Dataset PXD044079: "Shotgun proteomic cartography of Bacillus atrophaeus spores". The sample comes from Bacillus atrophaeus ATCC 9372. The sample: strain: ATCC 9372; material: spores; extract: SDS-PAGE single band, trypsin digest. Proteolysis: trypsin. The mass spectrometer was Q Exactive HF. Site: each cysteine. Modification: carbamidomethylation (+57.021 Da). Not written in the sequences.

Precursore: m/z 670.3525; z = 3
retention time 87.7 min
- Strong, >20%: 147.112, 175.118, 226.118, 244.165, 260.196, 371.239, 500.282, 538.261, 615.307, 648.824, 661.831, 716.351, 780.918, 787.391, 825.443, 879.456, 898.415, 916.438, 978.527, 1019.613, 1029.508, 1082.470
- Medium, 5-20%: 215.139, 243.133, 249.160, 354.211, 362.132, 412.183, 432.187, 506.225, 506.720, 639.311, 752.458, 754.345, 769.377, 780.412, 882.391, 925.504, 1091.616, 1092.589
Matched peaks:
mz,ion
147.112,y1 +K
260.196,y2 +I
752.458,y6
1019.613,y9 +PGL
780.412,y14(2+)
754.345,b14(2+)
362.132,b3-NH3
432.187,b4-H2O
780.918,y14(2+) M+1
ID: QSYAPQADEPGLHIIEIK (0.90)
Formula: C90H141N23O29
Intensity explained: 15%
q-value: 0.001
Protein match: 2-succinyl-5-enolpyruvyl-6-hydroxy-3-cyclohexene-1-carboxylate synthase (menD, A0ABN3ZD85)
Protein positions: 535-552
Organism: Bacillus atrophaeus
Observed mass: 2008.036 Da
Order not shown by the fragments: Q1-A4, P5-E9, P10-L12, H13-I14, I15-E16